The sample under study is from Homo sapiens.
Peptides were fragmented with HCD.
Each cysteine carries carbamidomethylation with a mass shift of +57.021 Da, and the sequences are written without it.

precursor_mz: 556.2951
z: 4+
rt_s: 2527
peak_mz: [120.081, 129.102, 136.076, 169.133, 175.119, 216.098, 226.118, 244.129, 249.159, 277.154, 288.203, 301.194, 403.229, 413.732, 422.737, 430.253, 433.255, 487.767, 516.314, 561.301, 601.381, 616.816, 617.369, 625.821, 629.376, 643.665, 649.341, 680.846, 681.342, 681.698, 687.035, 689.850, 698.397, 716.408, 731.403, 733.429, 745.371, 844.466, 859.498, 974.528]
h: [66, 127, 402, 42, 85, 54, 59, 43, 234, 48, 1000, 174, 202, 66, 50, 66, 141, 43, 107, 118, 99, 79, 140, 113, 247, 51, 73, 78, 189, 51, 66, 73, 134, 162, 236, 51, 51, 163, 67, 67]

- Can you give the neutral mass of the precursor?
  2221.151 Da, which is the difference m/z − 1.00728 multiplied by 4.

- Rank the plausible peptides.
    YLRPVSQQEFDKNTLDLR (very strong)

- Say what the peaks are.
  120.081 (Imm-F), 136.076 (Imm-Y), 175.119 (y1), 216.098 (internal SQ), 244.129 (internal DK), 249.159 (a2), 277.154 (b2), 288.203 (y2), 403.229 (y3), 413.732 (b7-H2O++), 422.737 (b7++), 430.253 (y7++), 433.255 (b3), 487.767 (y8++), 516.314 (y4), 561.301 (y9++), 601.381 (a5), 616.816 (y10-H2O++), 625.821 (y10++), 629.376 (b5), 649.341 (y16+++), 680.846 (y11-H2O++), 681.342 (y11-NH3++), 687.035 (y17+++), 689.850 (y11++), 698.397 (b6-H2O), 716.408 (b6), 731.403 (y6), 745.371 (y12-NH3++), 844.466 (b7), 859.498 (y7), 974.528 (y8)